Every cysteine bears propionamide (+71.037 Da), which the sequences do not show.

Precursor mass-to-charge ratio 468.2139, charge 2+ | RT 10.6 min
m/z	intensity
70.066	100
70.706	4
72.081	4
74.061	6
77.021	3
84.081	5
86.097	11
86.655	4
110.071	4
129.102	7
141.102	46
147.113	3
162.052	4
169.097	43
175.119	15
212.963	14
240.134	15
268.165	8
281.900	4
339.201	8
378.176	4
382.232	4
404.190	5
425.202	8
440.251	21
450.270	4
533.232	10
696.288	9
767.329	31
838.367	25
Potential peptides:
1) PAAYENDR (confident, 99%)
Elemental formula: C39H58N12O15
Explained intensity: 70%
Backbone bonds with an ion: 6 of 7
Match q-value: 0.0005
Termini: one end was not made by the enzyme
Order not fixed by the main ion series: N6-D7
Labelled peaks: y1 +R 175.119 | y3 +ND 404.190 | y4 +E 533.232 | y5 +Y 696.288 | y6 +A 767.329 | y7 +A 838.367 | b2 +PA 169.097 | b3 +A 240.134 | a2 141.102 | immonium P 70.066

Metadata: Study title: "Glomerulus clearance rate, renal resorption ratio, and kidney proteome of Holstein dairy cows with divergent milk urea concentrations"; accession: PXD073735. Origin (species): Bos taurus. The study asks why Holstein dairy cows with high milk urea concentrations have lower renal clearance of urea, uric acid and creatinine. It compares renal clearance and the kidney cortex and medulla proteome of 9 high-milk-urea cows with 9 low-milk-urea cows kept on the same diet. Recorded for this sample: strain: German Holstein; material: kidney cortex and medulla; medium: total mixed ration, 15% crude protein. Digestion protease: trypsin. Instrument: Q Exactive HF.